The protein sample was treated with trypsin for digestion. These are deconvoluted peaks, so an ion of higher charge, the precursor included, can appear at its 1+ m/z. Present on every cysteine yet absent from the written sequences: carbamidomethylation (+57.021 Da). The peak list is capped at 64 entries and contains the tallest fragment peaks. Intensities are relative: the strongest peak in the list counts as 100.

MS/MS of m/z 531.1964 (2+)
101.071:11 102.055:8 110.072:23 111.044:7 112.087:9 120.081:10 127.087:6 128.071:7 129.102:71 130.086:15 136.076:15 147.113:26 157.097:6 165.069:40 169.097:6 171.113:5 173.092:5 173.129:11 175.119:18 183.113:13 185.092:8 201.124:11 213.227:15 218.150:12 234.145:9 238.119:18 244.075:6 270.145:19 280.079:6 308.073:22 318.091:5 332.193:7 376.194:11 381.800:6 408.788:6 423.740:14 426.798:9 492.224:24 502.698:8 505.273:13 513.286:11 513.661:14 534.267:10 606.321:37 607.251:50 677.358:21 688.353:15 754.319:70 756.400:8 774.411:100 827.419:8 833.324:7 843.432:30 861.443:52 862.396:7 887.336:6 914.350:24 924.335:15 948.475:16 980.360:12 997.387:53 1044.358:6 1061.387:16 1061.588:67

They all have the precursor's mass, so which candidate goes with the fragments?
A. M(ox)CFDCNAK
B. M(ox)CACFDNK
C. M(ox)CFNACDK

Answer: A

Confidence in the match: very strong
Marked peaks: y_1 at 147.113; y_2 at 218.150; y_3 at 332.193; y_4 at 492.224; y_5 at 607.251; y_6 at 754.319; y_7 at 914.350; b_2 at 308.073; y_1-H2O at 129.102; y_1-NH3 at 130.086; y_2-NH3 at 201.124; b_2-CH4SO at 244.075; a_2 at 280.079; precursor at 1061.387; imm(F) at 120.081